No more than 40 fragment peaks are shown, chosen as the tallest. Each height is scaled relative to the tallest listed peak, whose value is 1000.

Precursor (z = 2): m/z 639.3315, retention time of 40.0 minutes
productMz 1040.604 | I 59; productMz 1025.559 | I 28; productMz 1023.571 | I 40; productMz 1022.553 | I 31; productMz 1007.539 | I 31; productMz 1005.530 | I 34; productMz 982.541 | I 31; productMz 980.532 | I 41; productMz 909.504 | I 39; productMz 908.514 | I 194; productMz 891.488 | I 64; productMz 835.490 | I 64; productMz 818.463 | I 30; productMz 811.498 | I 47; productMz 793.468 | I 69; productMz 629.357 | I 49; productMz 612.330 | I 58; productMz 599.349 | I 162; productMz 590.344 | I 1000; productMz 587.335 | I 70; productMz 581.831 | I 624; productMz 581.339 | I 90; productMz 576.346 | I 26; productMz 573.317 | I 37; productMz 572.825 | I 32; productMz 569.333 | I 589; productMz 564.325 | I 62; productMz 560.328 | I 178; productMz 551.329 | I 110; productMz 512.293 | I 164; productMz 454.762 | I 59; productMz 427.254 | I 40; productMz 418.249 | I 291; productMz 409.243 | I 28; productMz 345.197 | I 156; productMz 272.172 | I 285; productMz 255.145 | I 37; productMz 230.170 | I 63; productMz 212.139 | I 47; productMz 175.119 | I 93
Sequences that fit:
  [TMT6plex]-DQRPLS[Phospho]PR - near certain, 99%
Calculated mass: 1276.6492 Da
Precursor error: -0.6 ppm
Matched intensity: 48%
Cleavages seen: 4 of 7
Species: Mus musculus
Residues whose order the peaks leave open: Q2-R3, P4-S6
Peak labels: 175.119 (y(1)+), 230.170 (intact tag), 255.145 (y(2)-NH3+), 272.172 (y(2)+), 345.197 (b(1)+), 418.249 (y(7)-H3PO4++), 454.762 (b(6)-H3PO4++), 551.329 (y(5)-H3PO4+), 590.344 (precursor-H3PO4++), 612.330 (b(3)-NH3+), 629.357 (b(3)+), 835.490 (y(7)-H3PO4+), 908.514 (b(6)-H3PO4+)

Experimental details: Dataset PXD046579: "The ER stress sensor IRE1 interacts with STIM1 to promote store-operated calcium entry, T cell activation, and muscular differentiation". The sample analysed here came from Mus musculus. Experimental condition: strain: mouse embryonic fibroblasts; material: cells; medium: 25 mM glucose medium; extract: Fe-NTA phosphopeptide enrichment; mixed genotypes: IRE1 knockout and IRE1 knockout with IRE1-HA re-expression. Cleavage enzyme: trypsin. Measured on Orbitrap Fusion Lumos (HCD).